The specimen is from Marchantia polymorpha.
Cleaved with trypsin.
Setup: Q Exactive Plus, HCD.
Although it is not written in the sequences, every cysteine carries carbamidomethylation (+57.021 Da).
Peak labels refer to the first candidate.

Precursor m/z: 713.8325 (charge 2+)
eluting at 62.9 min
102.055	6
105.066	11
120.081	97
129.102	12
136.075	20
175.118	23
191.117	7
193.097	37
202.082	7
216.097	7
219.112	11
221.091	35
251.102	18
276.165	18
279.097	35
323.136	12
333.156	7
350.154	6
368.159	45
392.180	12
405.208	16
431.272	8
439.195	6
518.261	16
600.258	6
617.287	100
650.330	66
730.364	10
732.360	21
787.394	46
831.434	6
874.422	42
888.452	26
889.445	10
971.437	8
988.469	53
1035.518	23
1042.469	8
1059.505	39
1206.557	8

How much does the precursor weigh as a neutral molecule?
(m/z − 1.00728) × 2 = 1425.650 Da.

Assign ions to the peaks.
175.118: y1+ +R | 276.165: y2+ +T | 405.208: y3+ +E | 617.287: y5+ +PD | 730.364: y6+ +L | 787.394: y7+ +G | 874.422: y8+ +S | 988.469: y9+ +N | 1059.505: y10+ +A | 1206.557: y11+ +F | 221.091: b2+ +GY | 368.159: b3+ +F | 439.195: b4+ +A | 600.258: y5-NH3+ | 971.437: y9-NH3+ | 1042.469: y10-NH3+ | 350.154: b3-H2O+ | 193.097: a2+ | 191.117: internal FA-CO | 202.082: internal NS | 219.112: internal FA | 333.156: internal FAN | 102.055: immonium E | 120.081: immonium F | 136.075: immonium Y

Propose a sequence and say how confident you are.
GYFANSGLPDETR
Match confidence: 99%

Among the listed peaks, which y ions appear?
y1, y2, y3, y5, y6, y7, y8, y9, y10 and y11.

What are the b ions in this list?
b2, b3 and b4.

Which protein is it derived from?
CP-type G domain-containing protein (Mp_6g19500, A0AAF6BTU2), residues 466 to 478; number of other genes with the same peptide: 1.